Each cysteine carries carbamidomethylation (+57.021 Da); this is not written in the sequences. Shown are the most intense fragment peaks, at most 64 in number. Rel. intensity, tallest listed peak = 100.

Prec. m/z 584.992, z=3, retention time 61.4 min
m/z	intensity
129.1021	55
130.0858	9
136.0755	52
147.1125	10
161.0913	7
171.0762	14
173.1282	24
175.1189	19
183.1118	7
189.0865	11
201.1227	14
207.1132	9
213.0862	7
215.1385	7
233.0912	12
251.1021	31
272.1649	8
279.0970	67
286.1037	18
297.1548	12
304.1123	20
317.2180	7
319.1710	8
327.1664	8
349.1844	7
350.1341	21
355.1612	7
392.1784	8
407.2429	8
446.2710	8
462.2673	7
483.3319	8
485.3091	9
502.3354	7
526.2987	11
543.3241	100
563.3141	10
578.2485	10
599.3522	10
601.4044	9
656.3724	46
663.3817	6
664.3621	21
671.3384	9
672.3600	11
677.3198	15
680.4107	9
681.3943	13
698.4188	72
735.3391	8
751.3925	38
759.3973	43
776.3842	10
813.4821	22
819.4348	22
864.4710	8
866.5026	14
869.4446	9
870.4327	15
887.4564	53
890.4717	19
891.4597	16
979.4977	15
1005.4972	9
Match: KIIGATNPAQSEPGTIR (0.99)
Formula: C75H129N23O25
Explained intensity: 35%
Backbone bonds with an ion: 9 of 16
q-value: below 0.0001
Measured neutral mass: 1751.954 Da
Stretches of unproven order: K1-G4, T6-N7, P8-A9, G14-I16
Ion assignments: 543.3241 = y5; 698.4188 = b7; 887.4564 = y8; 759.3973 = y7; 175.1189 = y1; 870.4327 = y8-NH3; 866.5026 = b9; 681.3943 = b7-NH3; 297.1548 = PAQ internal; 526.2987 = y5-NH3; 672.3600 = y6; 680.4107 = b7-H2O; 869.4446 = y8-H2O; 671.3384 = y13²⁺; 483.3319 = b5; 272.1649 = y5²⁺; 446.2710 = y4
Probable co-eluting peptide: YDAYGGGPAGLK (2+), giving 147.1125 = y1; 279.0970 = b2; 317.2180 = y3; 350.1341 = b3; 485.3091 = y5; 599.3522 = y7; 656.3724 = y8; 819.4348 = y9; 890.4717 = y10; 1005.4972 = y11

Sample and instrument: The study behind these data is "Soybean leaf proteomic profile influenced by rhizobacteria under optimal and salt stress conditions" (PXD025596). Species: Glycine max. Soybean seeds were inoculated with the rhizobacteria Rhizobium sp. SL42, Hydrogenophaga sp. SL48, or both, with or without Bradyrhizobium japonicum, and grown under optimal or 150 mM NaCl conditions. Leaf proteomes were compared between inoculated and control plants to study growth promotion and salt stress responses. Experimental condition: material: leaf; setting: growth chamber, vermiculite; time: 28 days after planting. Proteins were subjected to digestion with trypsin. The mass spectrometer used for acquisition was Q Exactive HF.